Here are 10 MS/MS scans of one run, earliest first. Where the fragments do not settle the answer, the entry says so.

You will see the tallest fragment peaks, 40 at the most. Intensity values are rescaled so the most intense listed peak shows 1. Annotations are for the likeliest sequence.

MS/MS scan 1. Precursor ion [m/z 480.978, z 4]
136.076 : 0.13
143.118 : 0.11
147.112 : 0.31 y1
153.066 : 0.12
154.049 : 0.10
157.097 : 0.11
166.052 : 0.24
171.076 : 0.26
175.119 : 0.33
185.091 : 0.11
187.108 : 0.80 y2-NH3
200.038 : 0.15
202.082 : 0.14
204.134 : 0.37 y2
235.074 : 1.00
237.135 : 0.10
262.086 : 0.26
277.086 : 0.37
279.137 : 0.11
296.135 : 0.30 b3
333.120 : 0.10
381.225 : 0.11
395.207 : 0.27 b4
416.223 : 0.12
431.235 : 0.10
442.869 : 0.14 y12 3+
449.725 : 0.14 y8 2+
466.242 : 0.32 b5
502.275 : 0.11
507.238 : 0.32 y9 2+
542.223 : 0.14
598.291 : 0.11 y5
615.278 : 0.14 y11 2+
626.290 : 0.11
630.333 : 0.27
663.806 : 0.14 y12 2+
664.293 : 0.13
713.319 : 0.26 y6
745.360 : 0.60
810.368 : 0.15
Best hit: ASHVAQPSEN(+0.98)GKDEQHGK selected as M+1 (90%)

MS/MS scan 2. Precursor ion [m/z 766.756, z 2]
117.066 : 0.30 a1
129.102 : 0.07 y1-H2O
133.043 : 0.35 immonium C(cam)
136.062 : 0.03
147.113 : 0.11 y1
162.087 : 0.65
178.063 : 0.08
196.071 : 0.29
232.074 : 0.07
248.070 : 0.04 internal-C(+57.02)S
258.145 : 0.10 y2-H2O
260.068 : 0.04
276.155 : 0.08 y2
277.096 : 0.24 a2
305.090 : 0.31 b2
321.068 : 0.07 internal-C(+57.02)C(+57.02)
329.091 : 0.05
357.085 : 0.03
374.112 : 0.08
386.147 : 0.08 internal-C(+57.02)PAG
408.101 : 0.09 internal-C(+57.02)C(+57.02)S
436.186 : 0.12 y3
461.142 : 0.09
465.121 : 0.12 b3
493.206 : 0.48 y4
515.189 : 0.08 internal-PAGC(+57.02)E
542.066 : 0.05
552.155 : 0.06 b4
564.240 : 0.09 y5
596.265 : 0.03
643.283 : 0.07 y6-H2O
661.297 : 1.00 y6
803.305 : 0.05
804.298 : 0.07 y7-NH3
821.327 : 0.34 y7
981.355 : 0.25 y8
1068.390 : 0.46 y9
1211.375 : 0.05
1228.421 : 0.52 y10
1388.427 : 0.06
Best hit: (+57.02)-SC(+57.02)C(+57.02)SC(+57.02)C(+57.02)PAGC(+57.02)EK (90%)
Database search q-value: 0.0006

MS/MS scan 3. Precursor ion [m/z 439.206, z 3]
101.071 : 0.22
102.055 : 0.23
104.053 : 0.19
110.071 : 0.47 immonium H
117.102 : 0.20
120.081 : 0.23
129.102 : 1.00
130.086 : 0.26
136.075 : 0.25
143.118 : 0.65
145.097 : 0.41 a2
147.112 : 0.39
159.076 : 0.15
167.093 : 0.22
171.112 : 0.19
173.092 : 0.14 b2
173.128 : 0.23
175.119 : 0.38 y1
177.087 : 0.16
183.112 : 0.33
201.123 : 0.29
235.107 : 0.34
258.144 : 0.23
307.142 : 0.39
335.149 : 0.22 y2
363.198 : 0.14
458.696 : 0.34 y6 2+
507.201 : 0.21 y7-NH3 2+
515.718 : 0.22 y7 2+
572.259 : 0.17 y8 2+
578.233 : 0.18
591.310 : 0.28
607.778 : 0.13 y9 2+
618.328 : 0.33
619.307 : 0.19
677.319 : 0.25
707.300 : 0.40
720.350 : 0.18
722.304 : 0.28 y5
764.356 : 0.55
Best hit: TALNH(+57.02)C(+57.02)NLC(+57.02)R (75%); other (25%)

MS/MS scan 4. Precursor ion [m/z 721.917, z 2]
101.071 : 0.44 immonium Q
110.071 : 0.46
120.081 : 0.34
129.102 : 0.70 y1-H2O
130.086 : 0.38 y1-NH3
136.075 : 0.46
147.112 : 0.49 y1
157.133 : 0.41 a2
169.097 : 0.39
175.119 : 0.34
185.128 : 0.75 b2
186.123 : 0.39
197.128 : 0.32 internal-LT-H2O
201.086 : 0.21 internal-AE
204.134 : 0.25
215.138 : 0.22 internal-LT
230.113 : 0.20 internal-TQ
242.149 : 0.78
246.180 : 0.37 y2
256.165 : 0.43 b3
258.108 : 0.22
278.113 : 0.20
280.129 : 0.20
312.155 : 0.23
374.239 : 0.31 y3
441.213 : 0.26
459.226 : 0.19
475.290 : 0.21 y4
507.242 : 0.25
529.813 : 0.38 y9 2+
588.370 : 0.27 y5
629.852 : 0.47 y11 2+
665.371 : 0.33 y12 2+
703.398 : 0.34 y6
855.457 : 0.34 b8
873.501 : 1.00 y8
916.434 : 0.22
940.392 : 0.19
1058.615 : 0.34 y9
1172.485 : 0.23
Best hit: LAAEK(+57.02)GIDLTQVK (75%); other (25%)

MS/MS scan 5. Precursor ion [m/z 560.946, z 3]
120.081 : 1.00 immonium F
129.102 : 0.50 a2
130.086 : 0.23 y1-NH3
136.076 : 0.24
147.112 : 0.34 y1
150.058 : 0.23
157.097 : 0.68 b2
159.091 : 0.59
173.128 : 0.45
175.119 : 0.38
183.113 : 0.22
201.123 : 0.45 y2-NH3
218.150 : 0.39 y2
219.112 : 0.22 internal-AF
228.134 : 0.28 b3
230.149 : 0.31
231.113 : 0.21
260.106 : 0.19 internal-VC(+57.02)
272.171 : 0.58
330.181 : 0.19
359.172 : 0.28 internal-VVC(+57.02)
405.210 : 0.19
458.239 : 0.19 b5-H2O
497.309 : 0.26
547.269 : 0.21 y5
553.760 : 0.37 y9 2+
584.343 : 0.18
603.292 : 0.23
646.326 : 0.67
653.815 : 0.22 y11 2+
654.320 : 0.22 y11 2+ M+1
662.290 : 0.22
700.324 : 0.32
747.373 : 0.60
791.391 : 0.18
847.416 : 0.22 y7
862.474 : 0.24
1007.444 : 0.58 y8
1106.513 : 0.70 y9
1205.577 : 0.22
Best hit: VGAFTVVC(+57.02)K(+57.02)DAEEAK (75%); other (25%)

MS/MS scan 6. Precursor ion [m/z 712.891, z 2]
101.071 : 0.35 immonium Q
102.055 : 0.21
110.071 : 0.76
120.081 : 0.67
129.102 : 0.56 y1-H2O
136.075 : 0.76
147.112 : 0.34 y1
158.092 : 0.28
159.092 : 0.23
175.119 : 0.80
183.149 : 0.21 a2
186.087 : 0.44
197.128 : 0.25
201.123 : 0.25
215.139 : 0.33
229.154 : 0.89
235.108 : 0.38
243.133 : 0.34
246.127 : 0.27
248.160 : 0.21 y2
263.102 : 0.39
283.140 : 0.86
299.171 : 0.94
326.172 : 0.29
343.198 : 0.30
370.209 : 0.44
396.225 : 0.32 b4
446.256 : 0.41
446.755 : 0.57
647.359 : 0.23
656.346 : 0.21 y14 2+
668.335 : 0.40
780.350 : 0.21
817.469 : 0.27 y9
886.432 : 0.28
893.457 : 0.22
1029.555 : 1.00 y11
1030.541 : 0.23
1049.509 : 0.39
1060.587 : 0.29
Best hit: LPGQPN(+0.98)GLGAASITK (85%); other (15%)
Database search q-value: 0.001

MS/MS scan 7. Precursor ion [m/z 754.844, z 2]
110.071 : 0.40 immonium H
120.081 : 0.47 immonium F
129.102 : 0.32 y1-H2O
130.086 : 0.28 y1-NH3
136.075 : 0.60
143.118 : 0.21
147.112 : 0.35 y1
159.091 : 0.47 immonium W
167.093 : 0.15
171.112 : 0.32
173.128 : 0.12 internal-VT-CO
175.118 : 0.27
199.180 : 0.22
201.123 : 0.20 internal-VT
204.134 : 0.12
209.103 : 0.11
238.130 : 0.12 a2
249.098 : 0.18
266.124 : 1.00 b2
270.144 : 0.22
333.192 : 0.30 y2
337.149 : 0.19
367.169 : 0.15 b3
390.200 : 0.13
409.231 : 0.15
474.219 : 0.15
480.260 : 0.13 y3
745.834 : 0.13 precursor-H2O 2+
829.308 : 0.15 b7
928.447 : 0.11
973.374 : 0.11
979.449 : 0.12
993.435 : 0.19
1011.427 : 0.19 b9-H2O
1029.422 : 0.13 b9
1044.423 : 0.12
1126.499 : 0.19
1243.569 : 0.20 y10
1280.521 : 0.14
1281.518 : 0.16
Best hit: AH(+57.02)TMTDDVTFWK (60%); (+57.02)-AHTMTDDVTFWK (10%); other (30%)

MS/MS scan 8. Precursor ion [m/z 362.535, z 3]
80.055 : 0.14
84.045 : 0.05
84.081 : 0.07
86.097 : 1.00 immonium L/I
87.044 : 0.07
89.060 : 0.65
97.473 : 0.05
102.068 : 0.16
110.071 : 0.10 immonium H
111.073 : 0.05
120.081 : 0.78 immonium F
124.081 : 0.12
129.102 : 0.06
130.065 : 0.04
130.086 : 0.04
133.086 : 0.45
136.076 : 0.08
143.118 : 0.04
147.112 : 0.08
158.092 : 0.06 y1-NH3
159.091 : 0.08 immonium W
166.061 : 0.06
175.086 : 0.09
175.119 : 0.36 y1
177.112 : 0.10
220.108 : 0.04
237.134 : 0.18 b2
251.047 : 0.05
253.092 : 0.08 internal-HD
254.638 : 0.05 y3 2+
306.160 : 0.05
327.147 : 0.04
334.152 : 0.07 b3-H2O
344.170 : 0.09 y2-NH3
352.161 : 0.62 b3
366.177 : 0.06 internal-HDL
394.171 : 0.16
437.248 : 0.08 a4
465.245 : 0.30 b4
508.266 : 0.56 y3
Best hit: VHDLIFWR (95%)
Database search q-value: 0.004 | Specificity: one end was not made by the enzyme

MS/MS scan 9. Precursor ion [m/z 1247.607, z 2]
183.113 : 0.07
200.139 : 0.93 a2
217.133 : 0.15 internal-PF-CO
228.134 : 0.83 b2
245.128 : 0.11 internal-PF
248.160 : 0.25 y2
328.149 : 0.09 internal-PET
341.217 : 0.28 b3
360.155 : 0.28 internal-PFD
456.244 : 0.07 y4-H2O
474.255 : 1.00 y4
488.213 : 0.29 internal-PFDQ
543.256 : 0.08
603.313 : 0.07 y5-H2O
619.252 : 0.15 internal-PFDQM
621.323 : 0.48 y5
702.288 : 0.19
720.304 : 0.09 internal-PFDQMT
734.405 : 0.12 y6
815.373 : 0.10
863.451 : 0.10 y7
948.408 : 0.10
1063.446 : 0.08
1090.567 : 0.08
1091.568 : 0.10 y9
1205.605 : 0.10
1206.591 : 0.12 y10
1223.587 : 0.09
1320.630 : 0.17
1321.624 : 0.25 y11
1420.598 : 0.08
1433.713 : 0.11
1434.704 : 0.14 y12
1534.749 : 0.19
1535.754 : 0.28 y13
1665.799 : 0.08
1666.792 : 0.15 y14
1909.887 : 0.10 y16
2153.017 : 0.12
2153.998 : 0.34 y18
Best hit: NIIPFDQMTIDDLN(+0.98)EIFPETK (75%); NIIPFDQ(+0.98)MTIDDLNEIFPETK (20%)

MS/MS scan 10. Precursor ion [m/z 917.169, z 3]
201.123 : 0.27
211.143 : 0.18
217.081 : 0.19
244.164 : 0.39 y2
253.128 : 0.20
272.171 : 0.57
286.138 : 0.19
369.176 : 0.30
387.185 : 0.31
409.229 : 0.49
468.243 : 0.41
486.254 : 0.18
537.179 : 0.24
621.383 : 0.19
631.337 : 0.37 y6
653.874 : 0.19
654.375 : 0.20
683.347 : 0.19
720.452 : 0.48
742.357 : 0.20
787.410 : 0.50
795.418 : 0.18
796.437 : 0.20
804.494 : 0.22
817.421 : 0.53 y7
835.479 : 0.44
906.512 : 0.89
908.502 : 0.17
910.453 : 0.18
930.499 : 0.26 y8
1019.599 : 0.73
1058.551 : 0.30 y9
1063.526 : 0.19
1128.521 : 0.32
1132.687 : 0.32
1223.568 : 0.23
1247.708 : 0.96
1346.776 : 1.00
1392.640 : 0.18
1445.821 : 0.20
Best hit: GEPLSVGTNGPLSLLAALQLWGTTQPK selected as M+1 (45%); GEPLSVGTN(+0.98)GPLSLLAALQLWGTTQPK (15%); other (40%)

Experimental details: The biological material was derived from Mus musculus. Digested with trypsin. The measurements used Q Exactive Plus as the mass spectrometer and HCD for fragmentation.